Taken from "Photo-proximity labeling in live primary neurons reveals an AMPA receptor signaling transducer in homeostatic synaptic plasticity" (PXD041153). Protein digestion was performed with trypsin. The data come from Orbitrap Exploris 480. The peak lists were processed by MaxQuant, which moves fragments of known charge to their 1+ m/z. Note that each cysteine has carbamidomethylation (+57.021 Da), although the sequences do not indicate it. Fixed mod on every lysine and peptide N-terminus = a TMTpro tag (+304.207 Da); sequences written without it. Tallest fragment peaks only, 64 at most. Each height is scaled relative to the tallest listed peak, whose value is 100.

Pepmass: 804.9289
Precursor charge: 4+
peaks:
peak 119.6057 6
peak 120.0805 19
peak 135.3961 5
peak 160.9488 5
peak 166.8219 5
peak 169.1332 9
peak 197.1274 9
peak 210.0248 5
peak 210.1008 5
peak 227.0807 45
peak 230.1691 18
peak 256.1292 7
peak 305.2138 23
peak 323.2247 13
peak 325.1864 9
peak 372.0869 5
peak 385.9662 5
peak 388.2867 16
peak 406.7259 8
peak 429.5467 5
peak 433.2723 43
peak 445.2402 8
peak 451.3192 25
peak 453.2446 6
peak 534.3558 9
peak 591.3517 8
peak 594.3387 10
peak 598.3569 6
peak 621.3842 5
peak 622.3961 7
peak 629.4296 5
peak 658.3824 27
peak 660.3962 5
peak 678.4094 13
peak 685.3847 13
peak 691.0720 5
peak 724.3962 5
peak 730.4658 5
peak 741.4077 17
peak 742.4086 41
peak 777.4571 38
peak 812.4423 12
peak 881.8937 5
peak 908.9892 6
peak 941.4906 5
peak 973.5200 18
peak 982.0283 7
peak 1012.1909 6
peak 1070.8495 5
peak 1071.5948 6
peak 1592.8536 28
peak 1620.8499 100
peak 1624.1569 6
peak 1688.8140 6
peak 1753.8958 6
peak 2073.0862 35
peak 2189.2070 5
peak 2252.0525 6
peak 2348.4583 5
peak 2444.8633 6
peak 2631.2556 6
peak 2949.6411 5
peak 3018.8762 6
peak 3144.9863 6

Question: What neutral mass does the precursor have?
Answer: By the relation M = (m/z − 1.00728) × 4, M is 3215.686 Da.

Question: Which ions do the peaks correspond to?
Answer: 451.3192 y1, 598.3569 y2, 685.3847 y3, 742.4086 y4, 445.2402 y5++, 594.3387 b3, 741.4077 b4, 812.4423 b5, 941.4906 b6, 1620.8499 b9, 908.9892 b11++, 2073.0862 b13, 534.3558 y2-CH4SO, 621.3842 y3-CH4SO, 678.4094 y4-CH4SO, 724.3962 y4-H2O, 1592.8536 a9, 256.1292 internal PSA, 325.1864 internal PVQ, 453.2446 internal PVQQ, 629.4296 internal KPV, 120.0805 F immonium, 305.2138 intact tag

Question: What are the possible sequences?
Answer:
#1 TTSFAESCKPVQQPSAFGSM(+15.99)K (prob. 99%)